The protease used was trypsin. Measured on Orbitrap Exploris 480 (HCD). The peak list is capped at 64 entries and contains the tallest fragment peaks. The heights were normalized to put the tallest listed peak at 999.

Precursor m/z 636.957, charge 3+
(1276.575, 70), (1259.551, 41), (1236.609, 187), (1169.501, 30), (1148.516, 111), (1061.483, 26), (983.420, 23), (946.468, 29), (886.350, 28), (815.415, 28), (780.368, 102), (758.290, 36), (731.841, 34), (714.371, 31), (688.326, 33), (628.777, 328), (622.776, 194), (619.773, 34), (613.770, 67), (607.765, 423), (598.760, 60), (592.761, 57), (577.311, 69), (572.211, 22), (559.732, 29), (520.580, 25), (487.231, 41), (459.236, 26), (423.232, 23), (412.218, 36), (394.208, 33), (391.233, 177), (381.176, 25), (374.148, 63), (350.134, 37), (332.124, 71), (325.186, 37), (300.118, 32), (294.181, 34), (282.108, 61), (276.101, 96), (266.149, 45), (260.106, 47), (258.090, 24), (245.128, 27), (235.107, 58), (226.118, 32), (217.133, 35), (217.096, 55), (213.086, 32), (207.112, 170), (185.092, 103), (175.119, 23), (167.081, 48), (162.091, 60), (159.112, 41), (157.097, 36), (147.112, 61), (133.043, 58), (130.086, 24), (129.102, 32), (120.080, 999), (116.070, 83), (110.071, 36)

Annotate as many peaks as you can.
147.112 is y1 +K | 294.181 is y2 +F | 391.233 is y3 +P | 577.311 is y4 +W | 714.371 is y5 +H | 815.415 is y6 +T | 1061.483 is y8 +DM | 1148.516 is y9 +S | 1276.575 is y10 +Q | 688.326 is y11^2 +V | 731.841 is y12^2 +S | 780.368 is y13^2 +P | 520.580 is y13^3 | 235.107 is b2 +FS | 350.134 is b3 +D | 129.102 is y1-H2O | 130.086 is y1-NH3 | 1259.551 is y10-NH3 | 217.096 is b2-H2O | 332.124 is b3-H2O | 207.112 is a2 | 157.097 is internal PS-CO | 167.081 is internal PS-H2O | 185.092 is internal PS | 213.086 is internal DP | 217.133 is internal PF-CO | 245.128 is internal PF | 282.108 is internal SDP-H2O | 300.118 is internal SDP | 412.218 is internal PSVQ | 110.071 is Imm-H | 120.080 is Imm-F

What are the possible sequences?
FSDPSVQSDMTHWPFK
Certainty: confident